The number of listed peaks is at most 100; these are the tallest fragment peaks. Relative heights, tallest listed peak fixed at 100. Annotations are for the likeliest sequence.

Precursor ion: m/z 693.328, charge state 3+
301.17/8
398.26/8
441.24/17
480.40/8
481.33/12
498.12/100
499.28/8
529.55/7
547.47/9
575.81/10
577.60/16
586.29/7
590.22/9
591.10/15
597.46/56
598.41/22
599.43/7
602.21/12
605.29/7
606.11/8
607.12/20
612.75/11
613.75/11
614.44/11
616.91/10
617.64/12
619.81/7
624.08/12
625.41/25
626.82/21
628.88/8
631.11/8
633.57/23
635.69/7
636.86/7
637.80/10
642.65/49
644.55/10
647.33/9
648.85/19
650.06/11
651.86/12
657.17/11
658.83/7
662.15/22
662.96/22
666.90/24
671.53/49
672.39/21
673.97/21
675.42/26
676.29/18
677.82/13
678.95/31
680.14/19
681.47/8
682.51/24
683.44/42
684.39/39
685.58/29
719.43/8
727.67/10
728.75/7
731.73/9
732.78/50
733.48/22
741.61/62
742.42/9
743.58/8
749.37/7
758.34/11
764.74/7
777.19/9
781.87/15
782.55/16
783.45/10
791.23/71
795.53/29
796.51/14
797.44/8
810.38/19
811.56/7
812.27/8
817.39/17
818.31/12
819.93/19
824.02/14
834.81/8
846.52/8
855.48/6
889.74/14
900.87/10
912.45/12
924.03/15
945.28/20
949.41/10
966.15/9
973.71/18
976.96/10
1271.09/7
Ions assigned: y4+ 441.24, y5-H2O+ 480.40, y5-NH3+ 481.33, y5+ 498.12, y5+ isotope 499.28, y6+ 597.46, y6+ isotope 598.41, b11++ 607.12, b12++ 642.65, y14++ or b14++ 741.61, b15++ 791.23, y8+ 795.53, y8+ isotope 796.51, y16++ 834.81, b18++ 945.28
Sequence: DSAHGETIWNTAVVVGNHGN
Certainty: 99%
Formula: C88H132N28O31; Calculated monoisotopic mass: 2076.9613 Da; Matched intensity: 29%; From protein: Beta-ureidopropionase (ACA1_295740, L8HLD9); Protein's organism: Acanthamoeba castellanii; Termini: one end was not made by the enzyme; Order not fixed by the main ion series: D1-H4, G5-T11, N17-H18, G19-N20

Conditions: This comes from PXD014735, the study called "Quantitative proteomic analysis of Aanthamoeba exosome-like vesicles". The sample originates from Acanthamoeba castellanii. Sample conditions: strain: ATCC 30010; material: extracellular vesicles from culture supernatant; medium: PYG medium (proteose peptone yeast extract glucose); extract: exosome-like vesicle protein, trypsin digest, desalted. Proteins were digested with trypsin. Run on LTQ Orbitrap, fragmented with CID. Fragment masses are of low resolution, good to about 0.5 m/z.